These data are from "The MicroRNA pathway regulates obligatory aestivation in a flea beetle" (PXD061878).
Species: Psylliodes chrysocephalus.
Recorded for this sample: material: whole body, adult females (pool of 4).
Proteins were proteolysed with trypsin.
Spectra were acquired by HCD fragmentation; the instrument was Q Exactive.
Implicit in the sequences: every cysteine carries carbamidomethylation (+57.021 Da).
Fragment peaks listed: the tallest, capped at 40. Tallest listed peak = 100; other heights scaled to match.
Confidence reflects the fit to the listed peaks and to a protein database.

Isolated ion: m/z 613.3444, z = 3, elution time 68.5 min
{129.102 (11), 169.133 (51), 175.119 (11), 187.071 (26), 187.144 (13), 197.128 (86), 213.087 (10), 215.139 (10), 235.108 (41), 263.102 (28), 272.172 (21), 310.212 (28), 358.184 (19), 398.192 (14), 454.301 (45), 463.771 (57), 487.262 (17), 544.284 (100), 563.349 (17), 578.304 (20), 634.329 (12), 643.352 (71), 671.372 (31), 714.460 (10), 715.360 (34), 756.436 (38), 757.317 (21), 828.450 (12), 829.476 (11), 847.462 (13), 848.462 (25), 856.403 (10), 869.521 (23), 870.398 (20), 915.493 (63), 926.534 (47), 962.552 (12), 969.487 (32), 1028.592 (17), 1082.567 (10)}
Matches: {"IAGAEEADLVLLVGTNPR": 0.90}
Monoisotopic mass: 1836.9945 Da
Backbone bonds with an ion: 7 of 17
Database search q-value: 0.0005
Protein match: NADH-ubiquinone oxidoreductase 75 kDa subunit, mitochondrial (PSYICH_LOCUS8781, A0A9P0D0V9)
Observed mass: 1837.011 Da
Order not shown by the fragments: I1-V10, T15-N16
Fragment annotation:
{129.102 (11) n/a, 169.133 (51) n/a, 175.119 (11) y(1), 187.071 (26) n/a, 187.144 (13) n/a, 197.128 (86) n/a, 213.087 (10) n/a, 215.139 (10) n/a, 235.108 (41) n/a, 263.102 (28) n/a, 272.172 (21) y(2), 310.212 (28) n/a, 358.184 (19) n/a, 398.192 (14) n/a, 454.301 (45) n/a, 463.771 (57) n/a, 487.262 (17) y(4), 544.284 (100) y(5), 563.349 (17) n/a, 578.304 (20) n/a, 634.329 (12) n/a, 643.352 (71) y(6), 671.372 (31) n/a, 714.460 (10) n/a, 715.360 (34) n/a, 756.436 (38) y(7), 757.317 (21) n/a, 828.450 (12) n/a, 829.476 (11) n/a, 847.462 (13) n/a, 848.462 (25) n/a, 856.403 (10) n/a, 869.521 (23) y(8), 870.398 (20) n/a, 915.493 (63) n/a, 926.534 (47) n/a, 962.552 (12) n/a, 969.487 (32) b(10), 1028.592 (17) n/a, 1082.567 (10) b(11)}